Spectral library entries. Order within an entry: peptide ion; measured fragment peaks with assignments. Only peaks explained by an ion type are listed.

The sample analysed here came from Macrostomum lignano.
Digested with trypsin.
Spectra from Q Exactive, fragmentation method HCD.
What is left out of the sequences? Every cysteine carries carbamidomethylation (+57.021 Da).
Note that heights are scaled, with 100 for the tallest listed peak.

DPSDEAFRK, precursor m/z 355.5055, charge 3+
102.055 [54] [immonium E],
112.087 [13] [immonium R-NH3],
120.081 [94] [immonium F],
129.102 [100] [y1-H2O],
130.086 [37] [y1-NH3],
147.113 [58] [y1],
185.092 [76] [a2],
195.077 [15] [b2-H2O],
213.087 [15] [b2],
225.645 [15] [y3 2+],
261.164 [40] [y4 2+],
282.109 [10] [b3-H2O],
286.188 [12] [y2-NH3],
300.119 [17] [b3],
303.214 [32] [y2],
316.679 [76] [y5-H2O 2+],
317.163 [31] [y8 3+],
325.685 [28] [y5 2+],
332.109 [13] [internal SDE],
383.199 [21] [y6 2+],
417.709 [10] [y7-H2O 2+],
426.714 [53] [y7 2+],
429.162 [12] [internal PSDE],
433.254 [14] [y3-NH3],
450.282 [80] [y3],
504.256 [12] [internal EAFR],
521.320 [83] [y4],
632.353 [17] [y5-H2O],
650.363 [58] [y5],
765.389 [22] [y6],
852.422 [23] [y7]
Confidence: very strong, 99%

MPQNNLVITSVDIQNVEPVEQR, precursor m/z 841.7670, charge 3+
101.071 [21] [immonium Q],
102.056 [8] [immonium E],
175.119 [26] [y1],
302.134 [18] [internal SVD],
303.178 [34] [y2],
340.162 [7] [internal PQN],
342.178 [9] [internal NNL],
356.194 [8] [internal IQN],
403.182 [20] [internal TSVD],
432.220 [12] [y3],
441.248 [5] [internal NNLV],
454.203 [7] [internal PQNN],
540.775 [13] [y9-H2O 2+],
567.289 [11] [internal PQNNL],
585.246 [6] [b5],
611.318 [8] [y5-NH3],
628.342 [100] [y5],
666.357 [7] [internal PQNNLV],
698.329 [19] [b6],
739.373 [10] [y6-H2O],
757.385 [59] [y6],
780.371 [17] [b7-NH3],
797.399 [34] [b7],
856.452 [26] [y7],
893.455 [13] [b8-NH3],
910.484 [17] [b8],
970.496 [40] [y8],
1080.548 [8] [b10-H2O],
1081.533 [14] [b10-NH3],
1098.558 [22] [b10],
1312.661 [14] [b12],
1326.660 [12] [y11]
Confidence: very strong, 99%

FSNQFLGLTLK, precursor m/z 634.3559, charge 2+
101.071 [4] [immonium Q],
120.081 [100] [immonium F],
129.102 [21] [y1-H2O],
130.086 [9] [y1-NH3],
143.118 [5] [internal LG-CO],
147.113 [11] [y1],
171.113 [3] [internal LG],
187.144 [3] [internal LT-CO],
197.129 [3] [internal LT-H2O],
202.083 [3] [internal SN],
207.113 [16] [a2],
215.140 [7] [internal LT],
217.097 [2] [b2-H2O],
233.165 [4] [internal FL-CO],
235.108 [5] [b2],
243.109 [5] [internal NQ],
254.150 [4] [internal GLT-H2O],
260.197 [7] [y2],
261.160 [4] [internal FL],
272.160 [4] [internal GLT],
276.135 [2] [internal QF],
318.182 [2] [internal FLG],
331.141 [3] [b3-H2O],
349.151 [2] [b3],
361.245 [11] [y3],
385.246 [2] [internal LGLT],
390.178 [3] [internal NQF],
460.182 [1] [b4-NH3],
474.329 [3] [y4],
477.210 [2] [b4],
531.351 [16] [y5],
644.434 [9] [y6],
791.502 [9] [y7],
902.536 [2] [y8-NH3],
1033.604 [2] [y9],
1120.632 [1] [y10]
Confidence: very strong, 99%

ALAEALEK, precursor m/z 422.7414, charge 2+
102.055 [4] [immonium E],
129.102 [24] [y1-H2O],
130.086 [10] [y1-NH3],
147.113 [20] [y1],
157.134 [100] [a2],
185.128 [34] [b2],
256.166 [2] [b3],
258.145 [18] [y2-H2O],
272.124 [28] [internal AEA],
276.155 [16] [y2],
296.160 [2] [internal LAE-H2O],
314.171 [7] [internal LAE],
357.213 [5] [a4],
385.208 [8] [b4],
389.239 [10] [y3],
442.266 [2] [y4-H2O],
460.277 [17] [y4],
571.309 [3] [y5-H2O],
589.319 [11] [y5],
660.356 [47] [y6],
773.445 [3] [y7]
Confidence: very strong, 99%

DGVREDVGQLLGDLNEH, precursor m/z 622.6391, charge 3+
101.072 [30] [immonium Q],
110.072 [32] [immonium H],
156.077 [74] [y1],
267.108 [20] [y2-H2O],
285.119 [18] [y2],
286.140 [9] [internal LGD],
399.163 [25] [y3],
414.696 [9] [b8 2+],
478.726 [13] [b9 2+],
512.248 [23] [y4],
535.268 [8] [b10 2+],
627.273 [13] [y5],
667.270 [12] [y6-NH3],
672.296 [38] [b6],
684.295 [87] [y6],
771.363 [32] [b7],
797.380 [34] [y7],
828.384 [22] [b8],
928.444 [19] [a9],
956.444 [100] [b9],
1041.532 [18] [a10],
1069.528 [32] [b10]
Confidence: very strong, 99%

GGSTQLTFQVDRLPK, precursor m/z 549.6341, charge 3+
101.072 [38] [immonium Q],
115.051 [20] [b2],
120.081 [78] [immonium F],
129.103 [100] [y1-H2O],
130.086 [26] [y1-NH3],
147.113 [43] [y1],
184.073 [74] [b3-H2O],
202.083 [11] [b3],
226.155 [10] [y2-H2O],
244.166 [45] [y2],
285.120 [15] [b4-H2O],
501.790 [24] [y8 2+],
513.351 [20] [y4],
552.315 [29] [y9 2+],
608.856 [29] [y10 2+],
628.379 [23] [y5],
664.376 [24] [y11-NH3 2+],
672.887 [14] [y11 2+],
727.449 [35] [y6],
855.506 [22] [y7],
1002.578 [14] [y8],
1103.625 [17] [y9]
Confidence: very strong, 99%